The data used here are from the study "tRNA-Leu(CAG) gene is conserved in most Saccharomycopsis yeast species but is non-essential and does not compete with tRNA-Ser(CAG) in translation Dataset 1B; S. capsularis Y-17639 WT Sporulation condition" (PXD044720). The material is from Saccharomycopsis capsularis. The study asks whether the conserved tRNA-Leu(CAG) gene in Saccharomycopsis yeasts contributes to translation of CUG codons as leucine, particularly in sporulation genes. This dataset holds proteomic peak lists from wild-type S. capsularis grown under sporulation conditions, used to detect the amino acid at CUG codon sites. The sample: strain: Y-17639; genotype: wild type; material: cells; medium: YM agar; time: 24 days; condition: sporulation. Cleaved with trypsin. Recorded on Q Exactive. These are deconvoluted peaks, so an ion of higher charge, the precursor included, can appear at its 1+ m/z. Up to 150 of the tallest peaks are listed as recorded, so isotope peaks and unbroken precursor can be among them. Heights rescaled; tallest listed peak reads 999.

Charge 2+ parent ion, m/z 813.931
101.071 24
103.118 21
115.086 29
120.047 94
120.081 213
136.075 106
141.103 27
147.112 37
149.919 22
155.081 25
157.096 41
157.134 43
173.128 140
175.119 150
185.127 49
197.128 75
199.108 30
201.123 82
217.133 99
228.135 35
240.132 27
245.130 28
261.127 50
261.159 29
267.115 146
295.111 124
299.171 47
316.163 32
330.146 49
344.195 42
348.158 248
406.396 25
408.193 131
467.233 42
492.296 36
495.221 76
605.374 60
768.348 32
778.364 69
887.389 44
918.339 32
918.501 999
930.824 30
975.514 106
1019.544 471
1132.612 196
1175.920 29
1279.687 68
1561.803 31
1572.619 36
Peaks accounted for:
175.119 → y1 +R
492.296 → y4 +GFL
605.374 → y5 +L
918.501 → y8 +PSE
1019.544 → y9 +T
1132.612 → y10 +L
1279.687 → y11 +F
201.123 → b2 +SL
348.158 → b3 +M(+15.99)
495.221 → b4 +F
330.146 → b3-18
173.128 → a2
467.233 → a4
199.108 → internal TP
261.127 → internal LM(+15.99)
261.159 → internal FL
267.115 → internal M(+15.99)F-28
295.111 → internal M(+15.99)F
408.193 → internal LM(+15.99)F
120.081 → imm. F
Best hit: SLM(+15.99)FLTPSELGFLR
Posterior probability: 99%
Matched intensity: 71%
Bond coverage: 8 of 13
Protein: ATP-dependent RNA helicase (DASC09_038590, A0AAV5QP51)
Position in protein: 467-480
Order not shown by the fragments: S1-L2, P7-E9, G11-L13